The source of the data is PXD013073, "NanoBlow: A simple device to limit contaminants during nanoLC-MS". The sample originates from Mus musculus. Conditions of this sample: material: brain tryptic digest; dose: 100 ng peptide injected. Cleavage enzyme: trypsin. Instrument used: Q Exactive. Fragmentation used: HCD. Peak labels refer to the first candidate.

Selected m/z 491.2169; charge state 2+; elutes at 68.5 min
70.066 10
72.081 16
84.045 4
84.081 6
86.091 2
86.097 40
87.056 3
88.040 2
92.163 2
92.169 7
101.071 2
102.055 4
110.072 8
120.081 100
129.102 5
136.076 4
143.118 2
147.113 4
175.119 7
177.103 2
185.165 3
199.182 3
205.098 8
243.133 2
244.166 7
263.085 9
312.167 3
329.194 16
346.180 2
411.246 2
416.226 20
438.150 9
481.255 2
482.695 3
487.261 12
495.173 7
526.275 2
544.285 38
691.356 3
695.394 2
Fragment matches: 175.119 (y1), 329.194 (y3), 416.226 (y4), 487.261 (y5), 544.285 (y6), 691.356 (y7), 346.180 (y7++), 438.150 (b3), 495.173 (b4), 312.167 (y3-NH3), 526.275 (y6-H2O), 263.085 (a2), 177.103 (int(FG-CO)), 205.098 (int(FG)), 70.066 (P immonium), 120.081 (F immonium)
Candidates, best first:
1) C[+39.9949]FFGASPGR (0.75)